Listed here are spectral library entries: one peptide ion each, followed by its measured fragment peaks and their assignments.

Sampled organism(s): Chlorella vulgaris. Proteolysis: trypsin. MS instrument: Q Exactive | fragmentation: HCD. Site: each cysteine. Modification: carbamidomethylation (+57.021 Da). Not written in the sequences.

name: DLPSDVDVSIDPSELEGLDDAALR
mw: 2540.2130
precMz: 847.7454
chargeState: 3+
102.056 Th / 11 imm(E)
120.081 Th / 27
129.102 Th / 6
136.076 Th / 18
167.082 Th / 14 PS-H2O internal
173.129 Th / 7
175.119 Th / 21 y1+
183.149 Th / 7
184.073 Th / 19
185.092 Th / 18 PS internal
197.128 Th / 12
201.123 Th / 39 a2+
215.139 Th / 11
229.118 Th / 14 b2+
251.070 Th / 9
282.109 Th / 11 PSD-H2O internal
296.123 Th / 15 PSE-H2O internal
300.119 Th / 26 PSD internal
314.135 Th / 19 PSE internal
359.241 Th / 12 y3+
371.192 Th / 13 DAAL internal
399.187 Th / 19 PSDV internal
430.277 Th / 28 y4+
468.207 Th / 7
496.206 Th / 14
514.213 Th / 50 PSDVD internal
545.303 Th / 26 y5+
613.285 Th / 21 PSDVDV internal
627.301 Th / 6 b6+
660.331 Th / 40 y6+
693.356 Th / 20 y13++
773.417 Th / 13 y7+
830.437 Th / 100 y8+
841.395 Th / 17 b8+
928.424 Th / 25 b9+
942.467 Th / 7
959.476 Th / 49 y9+
1072.558 Th / 27 y10+
1385.702 Th / 19 y13+
1386.666 Th / 15
Assignment confidence: near certain

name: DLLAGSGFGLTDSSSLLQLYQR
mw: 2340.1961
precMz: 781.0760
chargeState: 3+
102.055 Th / 6
120.081 Th / 100 imm(F)
129.102 Th / 17
136.076 Th / 33 imm(Y)
147.113 Th / 17
175.119 Th / 26 y1+
184.073 Th / 49
197.129 Th / 7
199.180 Th / 13 LL-CO internal
201.123 Th / 59 a2+
212.103 Th / 24
217.134 Th / 6
227.175 Th / 7 LL internal
229.118 Th / 69 b2+
242.150 Th / 13 LQ internal
244.165 Th / 25
245.129 Th / 16
251.068 Th / 13
267.149 Th / 15
303.177 Th / 15 y2+
311.171 Th / 7
342.203 Th / 30 b3+
410.170 Th / 6
466.242 Th / 36 y3+
566.330 Th / 7
579.324 Th / 31 y4+
615.400 Th / 16
707.380 Th / 36 y5+
708.392 Th / 21
820.472 Th / 37 y6+
821.465 Th / 18
882.415 Th / 26
899.485 Th / 28
933.548 Th / 10 y7+
1020.589 Th / 10 y8+
1101.515 Th / 7
1107.598 Th / 6 y9+
1131.650 Th / 17
1242.671 Th / 7
1410.717 Th / 12 y12+
Assignment confidence: near certain

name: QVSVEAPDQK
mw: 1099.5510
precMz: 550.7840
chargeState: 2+
101.071 Th / 40 a1+
102.055 Th / 27 imm(E)
110.072 Th / 26
120.081 Th / 22
129.066 Th / 22
129.102 Th / 100 y1-H2O+
130.086 Th / 34 y1-NH3+
136.076 Th / 38
141.066 Th / 23
141.102 Th / 51
143.118 Th / 19
147.113 Th / 44 y1+
159.076 Th / 18
159.113 Th / 28
169.097 Th / 36
175.119 Th / 45
182.129 Th / 40
183.113 Th / 49
200.139 Th / 64 a2+
213.087 Th / 20
215.138 Th / 23
217.118 Th / 50
226.082 Th / 40
228.134 Th / 18 b2+
257.161 Th / 22 y2-H2O+
258.143 Th / 35 y2-NH3+
274.139 Th / 17
275.170 Th / 29 y2+
297.156 Th / 17 b3-H2O+
341.146 Th / 17 PDQ internal
371.189 Th / 18
449.751 Th / 17
487.251 Th / 55 y4+
541.779 Th / 18 precursor-H2O++
558.287 Th / 20 y5+
687.332 Th / 28 y6+
740.365 Th / 19
741.369 Th / 51
859.426 Th / 25
873.430 Th / 42 y8+
Assignment confidence: near certain